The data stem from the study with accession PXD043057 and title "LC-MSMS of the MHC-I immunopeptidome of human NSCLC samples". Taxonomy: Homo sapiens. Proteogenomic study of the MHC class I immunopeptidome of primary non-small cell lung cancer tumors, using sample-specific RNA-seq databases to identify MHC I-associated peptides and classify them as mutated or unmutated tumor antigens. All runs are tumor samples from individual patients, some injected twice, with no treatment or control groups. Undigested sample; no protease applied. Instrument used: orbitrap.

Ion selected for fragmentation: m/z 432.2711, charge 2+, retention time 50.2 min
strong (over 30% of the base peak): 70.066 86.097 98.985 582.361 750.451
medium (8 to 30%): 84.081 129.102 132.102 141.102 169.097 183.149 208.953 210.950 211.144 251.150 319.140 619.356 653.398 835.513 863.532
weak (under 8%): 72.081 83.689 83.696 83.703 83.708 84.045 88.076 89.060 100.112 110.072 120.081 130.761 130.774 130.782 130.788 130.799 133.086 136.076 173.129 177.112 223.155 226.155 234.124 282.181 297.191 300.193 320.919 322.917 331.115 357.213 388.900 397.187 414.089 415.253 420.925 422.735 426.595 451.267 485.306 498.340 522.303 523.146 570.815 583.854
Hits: {"LPAPKGPAL": "confident"}
Modified residues: none
Calculated monoisotopic mass: 862.5276 Da
Precursor mass error: +0.0 ppm
Cleavages seen: 7 of 8
Source protein: Proline-rich protein PRCC (PRCC, Q92733)
Position in protein: 42-50
Organism: Homo sapiens
Order taken from the database: P7-A8
Explained peaks: 750.451: y8, 582.361: y6, 86.097: immonium L/I, 70.066: immonium P, 169.097: int(PA), 653.398: y7, 141.102: int(PA-CO), 863.532: prec, 84.081: immonium K-NH3, 183.149: a2, 211.144: b2, 132.102: y1, 226.155: int(PK), 282.181: b3, 357.213: y4, 451.267: int(PAPKG), 485.306: y5, 297.191: int(APK), 300.193: y3